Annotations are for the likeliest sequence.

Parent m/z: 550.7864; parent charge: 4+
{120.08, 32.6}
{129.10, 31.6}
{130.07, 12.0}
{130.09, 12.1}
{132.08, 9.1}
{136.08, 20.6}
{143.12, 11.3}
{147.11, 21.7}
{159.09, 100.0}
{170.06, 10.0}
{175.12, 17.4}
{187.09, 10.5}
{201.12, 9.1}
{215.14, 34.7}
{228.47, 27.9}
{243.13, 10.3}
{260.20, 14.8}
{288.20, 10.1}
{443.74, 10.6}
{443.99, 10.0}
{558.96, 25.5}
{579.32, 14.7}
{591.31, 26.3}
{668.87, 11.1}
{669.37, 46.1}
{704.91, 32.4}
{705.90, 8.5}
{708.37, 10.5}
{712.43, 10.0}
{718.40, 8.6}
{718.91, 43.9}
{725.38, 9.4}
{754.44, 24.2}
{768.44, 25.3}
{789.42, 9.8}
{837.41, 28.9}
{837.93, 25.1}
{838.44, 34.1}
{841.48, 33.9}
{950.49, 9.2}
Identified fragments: 175.12 y1, 579.32 y4, 708.37 y5, 837.41 y6, 950.49 y7, 789.42 y12²⁺, 837.93 y13²⁺, 558.96 y13³⁺, 591.31 y14³⁺, 443.74 y14⁴⁺, 243.13 b2, 215.14 a2, 725.38 internal-PEKLQE, 120.08 imm. F, 159.09 imm. W, 443.99 y14⁴⁺ 13C, 838.44 y13²⁺ 13C
Plausible peptides:
- ELWPPEKLQEIEEFKER, probability 99%
Molecular formula: C101H154N24O31; Calculated mass: 2199.1212 Da; Precursor mass error: -2.1 ppm; Cleavages seen: 9 of 16; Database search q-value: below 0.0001; Protein's organism: Homo sapiens

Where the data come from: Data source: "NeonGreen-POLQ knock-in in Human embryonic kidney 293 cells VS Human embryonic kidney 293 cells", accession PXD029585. The material is from Homo sapiens. Sample conditions: strain: HEK-293T; material: nuclear extract; extract: mNeonGreen-Trap immunoprecipitation. The protease here was trypsin. Tandem mass spectra were obtained on Orbitrap Exploris 480 by means of HCD fragmentation.